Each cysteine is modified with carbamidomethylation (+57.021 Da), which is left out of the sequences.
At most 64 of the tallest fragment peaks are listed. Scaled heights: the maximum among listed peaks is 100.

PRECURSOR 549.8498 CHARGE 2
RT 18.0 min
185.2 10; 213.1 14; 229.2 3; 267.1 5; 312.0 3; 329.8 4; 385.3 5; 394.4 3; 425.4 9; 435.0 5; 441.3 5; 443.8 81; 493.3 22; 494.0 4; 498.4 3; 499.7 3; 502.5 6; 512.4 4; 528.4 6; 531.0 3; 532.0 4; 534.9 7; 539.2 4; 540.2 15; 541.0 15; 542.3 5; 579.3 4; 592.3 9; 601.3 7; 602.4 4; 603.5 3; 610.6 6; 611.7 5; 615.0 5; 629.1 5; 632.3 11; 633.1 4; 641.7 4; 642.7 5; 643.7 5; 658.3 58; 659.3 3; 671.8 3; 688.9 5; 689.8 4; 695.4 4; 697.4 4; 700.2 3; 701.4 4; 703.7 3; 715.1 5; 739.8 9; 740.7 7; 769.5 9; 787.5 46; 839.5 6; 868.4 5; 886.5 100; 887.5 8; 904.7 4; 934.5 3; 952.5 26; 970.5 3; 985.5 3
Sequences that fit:
  IVVEGVNKIK (prob. 0.99)
Chemical formula: C50H91N13O14
Calculated mass: 1097.6808 Da
Mass error: +3.8 ppm
Intensity explained: 66%
Backbone bonds with an ion: 7 of 9
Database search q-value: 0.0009
Taxon: Lactiplantibacillus plantarum
Neutral mass: 1097.685 Da
Stretches of unproven order: V6-K8
Assigned peaks:
a(2): 185.2
b(2): 213.1
b(4): 441.3
y(8)++: 443.8
y(9)++: 493.3
b(5): 498.4
precursor-H2O++: 541.0
b(6)-H2O: 579.3
y(5): 601.3
y(6): 658.3
y(6) isotope: 659.3
y(7)-H2O: 769.5
y(7): 787.5
b(8): 839.5
y(8)-H2O: 868.4
y(8): 886.5
y(8) isotope: 887.5
b(9)-H2O: 934.5
b(9): 952.5
y(9): 985.5

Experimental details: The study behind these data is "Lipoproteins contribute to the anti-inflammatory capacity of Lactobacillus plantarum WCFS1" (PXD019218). The origin of the sample is Lactiplantibacillus plantarum WCFS1. Culture supernatant proteins TCA-precipitated, SDS-PAGE, five gel slices per sample, in-gel trypsin digestion, C18 cleanup, nanoLC (EASY-nLC) on LTQ Orbitrap XL, label-free quantitation. Sample details: strain: WCFS1; material: culture supernatant proteins; medium: chemically defined medium; extract: TCA precipitation, SDS-PAGE gel slices; genotype: lgt deletion mutant; fraction: gel slice 5. The digesting enzyme was trypsin. Fragmentation was carried out by CID. Fragments were measured at unit resolution, so match them within 0.5 m/z.